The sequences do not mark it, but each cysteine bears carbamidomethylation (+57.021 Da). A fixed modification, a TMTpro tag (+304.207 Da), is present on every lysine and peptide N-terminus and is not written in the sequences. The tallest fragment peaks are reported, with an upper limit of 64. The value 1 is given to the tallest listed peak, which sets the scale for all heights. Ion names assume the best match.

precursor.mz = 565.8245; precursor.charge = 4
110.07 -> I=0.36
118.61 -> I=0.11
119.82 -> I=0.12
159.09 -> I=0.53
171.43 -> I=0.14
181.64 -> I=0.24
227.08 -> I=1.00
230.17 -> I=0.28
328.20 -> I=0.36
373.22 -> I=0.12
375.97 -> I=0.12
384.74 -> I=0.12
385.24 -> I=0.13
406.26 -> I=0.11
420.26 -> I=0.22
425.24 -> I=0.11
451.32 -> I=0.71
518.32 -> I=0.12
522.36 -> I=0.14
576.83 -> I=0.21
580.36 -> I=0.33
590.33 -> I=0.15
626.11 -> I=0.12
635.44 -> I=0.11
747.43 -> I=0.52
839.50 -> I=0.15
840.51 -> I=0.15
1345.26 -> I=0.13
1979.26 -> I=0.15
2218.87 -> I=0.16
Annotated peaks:
y1	451.32
W immonium	159.09
b3++	328.20
H immonium	110.07
y2	580.36
b5++	420.26
b5 isotope	840.51
b5	839.50
b8++	590.33
b2	518.32
b4++	384.74
Best hit: NVHLAPGWLM[Oxidation]QLEK
Confidence: 99%
Elemental formula: C91[13C]14H168N22[15N]4O26S
Theoretical neutral mass: 2259.2695 Da
Precursor mass error: -0.3 ppm
Explained intensity: 44%
Cleavages seen: 7 of 13
From protein: Cytoplasmic dynein 1 heavy chain 1 (Dync1h1, P38650)
Residues: 4096-4109
Neutral mass: 2259.269 Da
Order taken from the database: N1-V2, P6-W8, L9-L12

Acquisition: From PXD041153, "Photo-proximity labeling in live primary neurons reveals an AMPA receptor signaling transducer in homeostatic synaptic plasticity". Taxonomy: Rattus norvegicus. Photo-proximity labeling with antibody-conjugated flavin photocatalysts was used in live primary rat neurons to biotinylate and recover proteins near the GluA1 subunit of AMPA receptors. Enriched proteins were quantified by TMT multiplexed proteomics to find interactors, leading to a calcium sensor involved in homeostatic plasticity. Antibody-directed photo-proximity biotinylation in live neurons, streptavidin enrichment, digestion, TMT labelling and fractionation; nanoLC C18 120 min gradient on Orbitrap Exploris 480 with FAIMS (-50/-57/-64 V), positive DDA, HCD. Sample details: material: primary neurons. Digestion was done with trypsin. The peptides were measured on Orbitrap Exploris 480. Note that fragments of known charge are reported as if singly charged.